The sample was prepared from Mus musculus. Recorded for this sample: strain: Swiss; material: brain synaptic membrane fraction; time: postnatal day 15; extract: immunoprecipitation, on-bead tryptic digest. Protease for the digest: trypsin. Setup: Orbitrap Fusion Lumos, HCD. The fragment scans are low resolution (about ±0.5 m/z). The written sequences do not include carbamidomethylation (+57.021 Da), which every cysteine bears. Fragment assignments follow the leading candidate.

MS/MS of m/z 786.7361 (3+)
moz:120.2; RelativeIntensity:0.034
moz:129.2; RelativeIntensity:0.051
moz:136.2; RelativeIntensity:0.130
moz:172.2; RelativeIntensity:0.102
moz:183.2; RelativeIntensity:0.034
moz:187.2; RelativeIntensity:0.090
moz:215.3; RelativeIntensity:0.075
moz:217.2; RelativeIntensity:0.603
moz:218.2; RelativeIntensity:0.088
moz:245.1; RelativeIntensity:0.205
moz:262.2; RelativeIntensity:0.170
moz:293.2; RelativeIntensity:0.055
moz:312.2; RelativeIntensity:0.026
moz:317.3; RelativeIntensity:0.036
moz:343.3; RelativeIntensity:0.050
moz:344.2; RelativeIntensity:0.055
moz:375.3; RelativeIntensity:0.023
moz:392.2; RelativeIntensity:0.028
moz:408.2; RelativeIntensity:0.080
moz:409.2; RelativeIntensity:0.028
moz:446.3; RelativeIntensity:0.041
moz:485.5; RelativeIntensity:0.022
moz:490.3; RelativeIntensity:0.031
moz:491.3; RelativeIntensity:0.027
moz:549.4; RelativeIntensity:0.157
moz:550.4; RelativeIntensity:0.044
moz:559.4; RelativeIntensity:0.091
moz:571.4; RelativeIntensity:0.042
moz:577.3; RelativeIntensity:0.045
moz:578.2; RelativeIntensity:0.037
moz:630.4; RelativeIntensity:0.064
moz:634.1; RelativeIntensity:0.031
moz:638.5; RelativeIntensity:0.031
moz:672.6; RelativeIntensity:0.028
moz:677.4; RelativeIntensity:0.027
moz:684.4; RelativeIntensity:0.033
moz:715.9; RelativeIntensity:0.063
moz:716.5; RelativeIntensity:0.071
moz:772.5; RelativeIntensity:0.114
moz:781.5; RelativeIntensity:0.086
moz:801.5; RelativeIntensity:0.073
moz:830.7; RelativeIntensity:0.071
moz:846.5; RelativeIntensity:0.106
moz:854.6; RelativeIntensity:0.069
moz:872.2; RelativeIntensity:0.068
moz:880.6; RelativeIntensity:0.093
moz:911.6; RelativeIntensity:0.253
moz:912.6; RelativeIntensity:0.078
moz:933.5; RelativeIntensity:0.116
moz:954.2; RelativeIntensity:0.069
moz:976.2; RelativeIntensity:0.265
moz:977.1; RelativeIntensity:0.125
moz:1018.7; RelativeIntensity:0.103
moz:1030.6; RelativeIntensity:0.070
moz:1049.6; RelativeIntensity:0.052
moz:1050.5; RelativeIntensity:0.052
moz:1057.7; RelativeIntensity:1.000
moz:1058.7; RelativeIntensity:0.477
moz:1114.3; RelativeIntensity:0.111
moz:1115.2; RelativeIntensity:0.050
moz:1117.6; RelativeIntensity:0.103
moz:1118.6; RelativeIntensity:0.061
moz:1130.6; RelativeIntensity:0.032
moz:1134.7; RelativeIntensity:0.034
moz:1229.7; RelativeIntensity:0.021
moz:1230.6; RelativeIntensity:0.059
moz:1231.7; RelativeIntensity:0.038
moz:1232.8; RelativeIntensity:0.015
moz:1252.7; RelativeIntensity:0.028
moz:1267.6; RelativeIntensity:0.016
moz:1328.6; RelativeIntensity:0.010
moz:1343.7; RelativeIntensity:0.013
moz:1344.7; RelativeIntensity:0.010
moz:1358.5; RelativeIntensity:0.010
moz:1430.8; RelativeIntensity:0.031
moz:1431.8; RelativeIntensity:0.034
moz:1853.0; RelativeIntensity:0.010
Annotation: 262.2 y2; 490.3 y4; 577.3 y5; 933.5 y8; 1030.6 y9; 1117.6 y10; 559.4 y10++; 1230.6 y11; 1343.7 y12; 672.6 y12++; 1430.8 y13; 715.9 y13++; 772.5 y14++; 911.6 y16++; 976.2 y17++; 1057.7 y18++; 1114.3 y19++; 245.1 b2; 408.2 b3; 1328.6 b11; 217.2 a2; 136.2 immonium Y; 409.2 b3 13C; 1118.6 y10 13C; 1231.7 y11 13C; 1344.7 y12 13C; 1431.8 y13 13C
Assignment: MIYEDYISILSPKEVSLDSR - confident
Share of listed intensity explained: 55% | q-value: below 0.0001 | Protein: Regulator of G-protein signaling 17 (Rgs17, Q9QZB0) | Protein's organism: Mus musculus | Order not fixed by the main ion series: D5-Y6, K13-V15, L17-D18, S19-R20